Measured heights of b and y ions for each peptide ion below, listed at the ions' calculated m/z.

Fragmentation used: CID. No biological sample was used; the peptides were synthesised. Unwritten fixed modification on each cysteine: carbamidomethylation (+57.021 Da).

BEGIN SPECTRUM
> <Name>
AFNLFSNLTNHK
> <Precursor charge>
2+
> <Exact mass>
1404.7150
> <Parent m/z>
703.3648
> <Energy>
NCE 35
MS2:
* (219.1128 48) <b2>
* (284.1717 60) <y2>
* (333.1557 295) <b3>
* (398.2146 113) <y3>
* (407.2143 6) <y7++>
* (446.2398 216) <b4>
* (480.7485 42) <y8++>
* (499.2623 245) <y4>
* (537.2905 59) <y9++>
* (593.3082 125) <b5>
* (594.3120 563) <y10++>
* (612.3464 120) <y5>
* (630.3120 25) <b11++>
* (667.8462 116) <y11++>
* (680.3402 42) <b6>
* (726.3893 222) <y6>
* (794.3832 18) <b7>
* (813.4213 851) <y7>
* (907.4672 102) <b8>
* (960.4897 1000) <y8>
* (1008.5149 42) <b9>
* (1073.5739 189) <y9>
* (1122.5579 23) <b10>
* (1187.6167 89) <y10>
* (1259.6167 77) <b11>
END SPECTRUM

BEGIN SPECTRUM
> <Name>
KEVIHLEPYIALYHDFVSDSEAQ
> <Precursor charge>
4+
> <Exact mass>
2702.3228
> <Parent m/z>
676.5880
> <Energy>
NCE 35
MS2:
* (203.1236 4) <b5+++>
* (218.1135 109) <y2>
* (240.8183 3) <b6+++>
* (258.1448 1) <b2>
* (304.1818 5) <b5++>
* (316.1834 1) <b8+++>
* (347.1561 13) <y3>
* (357.2133 2) <b3>
* (360.7238 1) <b6++>
* (370.5378 1) <b9+++>
* (425.2451 23) <b7++>
* (431.9116 1) <b11+++>
* (434.1881 24) <y4>
* (469.6063 4) <b12+++>
* (470.2973 6) <b4>
* (473.7715 4) <b8++>
* (523.9607 1) <b13+++>
* (549.2151 30) <y5>
* (555.3031 13) <b9++>
* (567.7385 1) <y10++>
* (569.6470 19) <b14+++>
* (607.9893 23) <b15+++>
* (611.8452 56) <b10++>
* (636.2471 226) <y6>
* (647.3637 38) <b11++>
* (649.2702 13) <y11++>
* (657.0121 221) <b16+++>
* (690.0349 247) <b17+++>
* (703.9058 75) <b12++>
* (705.8123 3) <y12++>
* (720.4403 8) <b6>
* (735.3156 19) <y7>
* (741.3308 5) <y13++>
* (757.3879 167) <b19+++>
* (783.0462 3) <y20+++>
* (785.4374 26) <b13++>
* (797.8728 4) <y14++>
* (849.4828 30) <b7>
* (859.0832 27) <y22+++>
* (879.4045 1) <y15++>
* (882.3840 2) <y8>
* (911.4803 21) <b15++>
* (927.9308 4) <y16++>
* (946.5356 1) <b8>
* (985.0145 350) <b16++>
* (992.4521 2) <y17++>
* (997.4109 1) <y9>
* (1034.5487 1000) <b17++>
* (1048.9943 5) <y18++>
* (1078.0648 156) <b18++>
* (1109.5990 2) <b9>
* (1117.5237 2) <y19++>
* (1134.4698 1) <y10>
* (1135.5782 425) <b19++>
* (1179.0942 104) <b20++>
* (1222.6830 7) <b10>
* (1223.5999 1) <y21++>
* (1243.6156 128) <b21++>
* (1293.7201 2) <b11>
* (1297.5331 1) <y11>
* (1410.6172 1) <y12>
* (1569.8676 1) <b13>
END SPECTRUM

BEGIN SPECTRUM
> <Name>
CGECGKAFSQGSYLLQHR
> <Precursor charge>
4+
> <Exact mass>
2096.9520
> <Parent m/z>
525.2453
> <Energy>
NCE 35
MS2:
* (175.1190 88) <y1>
* (185.1117 83) <y4+++>
* (218.0594 55) <b2>
* (220.6219 19) <y3++>
* (277.1608 174) <y6+++>
* (277.1639 174) <y4++>
* (306.1715 69) <y7+++>
* (312.1779 290) <y2>
* (325.1786 49) <y8+++>
* (333.7059 171) <y5++>
* (347.1020 194) <b3>
* (382.1467 120) <b7++>
* (396.8755 119) <y10+++>
* (415.2376 186) <y6++>
* (440.2365 992) <y3>
* (445.8983 151) <y11+++>
* (458.7536 307) <y7++>
* (487.2643 565) <y8++>
* (499.1969 298) <b9++>
* (507.1326 760) <b4>
* (512.2757 466) <y13+++>
* (531.2828 62) <y14+++>
* (551.2936 120) <y9++>
* (553.3205 818) <y4>
* (563.2263 143) <b10++>
* (564.1541 138) <b5>
* (584.6264 761) <y15+++>
* (591.7369 83) <b11++>
* (594.8096 1000) <y10++>
* (627.6406 358) <y16+++>
* (635.2530 201) <b12++>
* (641.9540 151) <b17+++>
* (646.6478 684) <y17+++>
* (666.4045 409) <y5>
* (668.3439 430) <y11++>
* (692.2491 86) <b6>
* (703.8624 330) <y12++>
* (716.7847 247) <b13++>
* (763.2862 62) <b7>
* (773.3267 194) <b14++>
* (796.4206 42) <y14++>
* (829.4679 100) <y6>
* (829.8687 100) <b15++>
* (876.4359 28) <y15++>
* (910.3546 66) <b8>
* (916.4999 10) <y7>
* (969.4680 7) <y17++>
* (973.5214 61) <y8>
* (1188.6119 9) <y10>
* (1335.6804 9) <y11>
* (1432.5620 13) <b13>
END SPECTRUM